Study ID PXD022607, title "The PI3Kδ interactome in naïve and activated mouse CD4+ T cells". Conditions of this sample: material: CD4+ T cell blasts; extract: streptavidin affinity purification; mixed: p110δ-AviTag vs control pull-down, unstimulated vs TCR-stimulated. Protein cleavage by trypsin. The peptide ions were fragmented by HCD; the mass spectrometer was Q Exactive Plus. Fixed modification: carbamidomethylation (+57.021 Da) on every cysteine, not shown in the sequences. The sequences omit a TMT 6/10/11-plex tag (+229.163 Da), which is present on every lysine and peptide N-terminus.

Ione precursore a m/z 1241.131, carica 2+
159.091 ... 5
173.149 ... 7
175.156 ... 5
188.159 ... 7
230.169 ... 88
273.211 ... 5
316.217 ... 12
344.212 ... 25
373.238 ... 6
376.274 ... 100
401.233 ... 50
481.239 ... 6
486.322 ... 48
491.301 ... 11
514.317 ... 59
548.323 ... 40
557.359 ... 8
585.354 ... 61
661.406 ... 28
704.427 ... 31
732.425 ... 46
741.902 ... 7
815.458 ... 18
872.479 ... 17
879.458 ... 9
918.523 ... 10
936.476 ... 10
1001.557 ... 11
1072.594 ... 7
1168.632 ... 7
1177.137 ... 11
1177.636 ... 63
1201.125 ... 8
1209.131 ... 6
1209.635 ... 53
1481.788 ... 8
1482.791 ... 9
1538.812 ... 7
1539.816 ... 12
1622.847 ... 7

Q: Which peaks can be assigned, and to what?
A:
376.274	y1
491.301	y2
548.323	y3
661.406	y4
918.523	y6
344.212	b1
401.233	b2
514.317	b3
585.354	b4
732.425	b5
879.458	b6
936.476	b7
1001.557	y7-CH4SO
1072.594	y8-CH4SO
1481.788	y12-CH4SO
1538.812	y13-CH4SO
815.458	b6-CH4SO
872.479	b7-CH4SO
316.217	a1
373.238	a2
486.322	a3
557.359	a4
704.427	a5
1209.131	parent-CH4SO++
481.239	int(PPSQA)
159.091	immonium W
230.169	tag ion
1482.791	y12-CH4SO M+1
1539.816	y13-CH4SO M+1

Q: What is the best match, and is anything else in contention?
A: NGIAFM[+15.9949]GPPSQAM[+15.9949]WALGDK
Conf.: 99%

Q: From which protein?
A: Acetyl-CoA carboxylase 1 (Acaca, Q5SWU9), residues 224 to 242.

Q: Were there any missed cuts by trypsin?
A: None.